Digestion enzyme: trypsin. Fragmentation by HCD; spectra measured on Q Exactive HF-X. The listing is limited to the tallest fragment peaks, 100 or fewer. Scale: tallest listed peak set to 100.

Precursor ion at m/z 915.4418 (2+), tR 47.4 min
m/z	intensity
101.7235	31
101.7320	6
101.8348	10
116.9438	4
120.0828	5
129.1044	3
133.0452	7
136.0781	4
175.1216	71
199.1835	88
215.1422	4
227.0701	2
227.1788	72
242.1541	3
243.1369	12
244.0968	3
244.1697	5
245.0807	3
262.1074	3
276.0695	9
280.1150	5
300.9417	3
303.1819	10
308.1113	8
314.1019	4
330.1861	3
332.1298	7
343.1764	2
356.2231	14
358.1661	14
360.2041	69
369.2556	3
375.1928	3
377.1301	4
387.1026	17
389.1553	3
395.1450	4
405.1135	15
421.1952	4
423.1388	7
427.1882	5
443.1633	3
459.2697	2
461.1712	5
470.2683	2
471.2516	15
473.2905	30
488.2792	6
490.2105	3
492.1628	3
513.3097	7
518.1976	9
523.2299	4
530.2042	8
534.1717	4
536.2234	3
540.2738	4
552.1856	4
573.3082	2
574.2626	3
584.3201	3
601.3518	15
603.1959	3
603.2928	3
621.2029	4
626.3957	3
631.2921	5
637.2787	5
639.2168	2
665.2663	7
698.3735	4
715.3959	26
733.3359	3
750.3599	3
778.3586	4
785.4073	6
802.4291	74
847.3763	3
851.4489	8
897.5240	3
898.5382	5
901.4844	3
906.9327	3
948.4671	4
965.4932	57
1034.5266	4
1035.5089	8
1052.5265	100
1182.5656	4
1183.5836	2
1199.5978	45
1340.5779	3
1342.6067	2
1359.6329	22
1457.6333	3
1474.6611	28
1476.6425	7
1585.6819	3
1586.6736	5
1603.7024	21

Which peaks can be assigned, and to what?
175.1216 is y1 +R | 303.1819 is y2 +Q | 360.2041 is y3 +G | 473.2905 is y4 +L | 601.3518 is y5 +Q | 715.3959 is y6 +N | 802.4291 is y7 +S | 965.4932 is y8 +Y | 1052.5265 is y9 +S | 1199.5978 is y10 +F | 1359.6329 is y11 +C(cam) | 1474.6611 is y12 +D | 1603.7024 is y13 +E | 227.1788 is b2 +IL | 356.2231 is b3 +E | 471.2516 is b4 +D | 778.3586 is b6 +C(cam)F | 343.1764 is y3-NH3 | 584.3201 is y5-NH3 | 698.3735 is y6-NH3 | 785.4073 is y7-NH3 | 948.4671 is y8-NH3 | 1034.5266 is y9-H2O | 1035.5089 is y9-NH3 | 1182.5656 is y10-NH3 | 1342.6067 is y11-NH3 | 1457.6333 is y12-NH3 | 1585.6819 is y13-H2O | 1586.6736 is y13-NH3 | 847.3763 is b7-H2O | 1340.5779 is b11-NH3 | 199.1835 is a2 | 750.3599 is a6 | 906.9327 is precursor-NH3++ | 215.1422 is int(LE-CO) | 227.0701 is int(ED-H2O) | 242.1541 is int(QL) | 243.1369 is int(LE) | 245.0807 is int(ED) | 276.0695 is int(DC(cam)) | 280.1150 is int(C(cam)F-CO) | 308.1113 is int(C(cam)F) | 358.1661 is int(LED) | 387.1026 is int(EDC(cam)-H2O) | 395.1450 is int(C(cam)FS) | 405.1135 is int(EDC(cam)) | 423.1388 is int(DC(cam)F) | 518.1976 is int(LEDC(cam)) | 552.1856 is int(EDC(cam)F) | 120.0828 is immonium F | 133.0452 is immonium C(cam) | 136.0781 is immonium Y

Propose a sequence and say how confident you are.
ILEDC(cam)FSYSNQLGQR
Probability: 99%
Lower-ranked matches: n/a

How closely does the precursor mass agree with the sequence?
The error is +15.1 ppm, given a calculated m/z of 915.4280.